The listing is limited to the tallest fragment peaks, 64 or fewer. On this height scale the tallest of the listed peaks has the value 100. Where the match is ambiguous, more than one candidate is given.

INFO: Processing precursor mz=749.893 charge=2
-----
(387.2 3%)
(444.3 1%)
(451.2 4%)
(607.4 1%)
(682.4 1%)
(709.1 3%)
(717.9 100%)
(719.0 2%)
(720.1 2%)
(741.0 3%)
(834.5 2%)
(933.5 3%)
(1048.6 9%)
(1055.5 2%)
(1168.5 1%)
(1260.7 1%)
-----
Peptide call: [TMT6plex]-TIYNLVDM[Oxidation]ER
Confidence in the match: 0.90
Calculated mass: 1497.7700 Da | Share of listed intensity explained: 18% | Backbone bonds with an ion: 5 of 9 | Taxon: Homo sapiens | Neutral mass: 1497.771 Da | Order not shown by the fragments: T1-I2, N4-L5, M8-R10
Annotation:
-----
(387.2 3%) <unassigned>
(444.3 1%) <b2>
(451.2 4%) <y3>
(607.4 1%) <b3>
(682.4 1%) <unassigned>
(709.1 3%) <unassigned>
(717.9 100%) <unassigned>
(719.0 2%) <unassigned>
(720.1 2%) <unassigned>
(741.0 3%) <prec-H2O(2+)>
(834.5 2%) <b5>
(933.5 3%) <b6>
(1048.6 9%) <b7>
(1055.5 2%) <y8>
(1168.5 1%) <unassigned>
(1260.7 1%) <unassigned>
-----

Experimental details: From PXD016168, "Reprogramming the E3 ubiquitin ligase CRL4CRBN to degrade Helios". Derived from Homo sapiens. Recorded for this sample: run type: fraction series; strain: Jurkat; material: cells; health: T-cell acute lymphoblastic leukemia cell line; time: 4 hours; tmt channels: vehicle (DMSO) x3, ALV1 1 µM, ALV2 1 µM; fraction: 3. Proteolysis: trypsin. The mass spectrometer used was Orbitrap Fusion Lumos, with CID as the fragmentation method. MS2 resolution: low (0.5 m/z tolerance).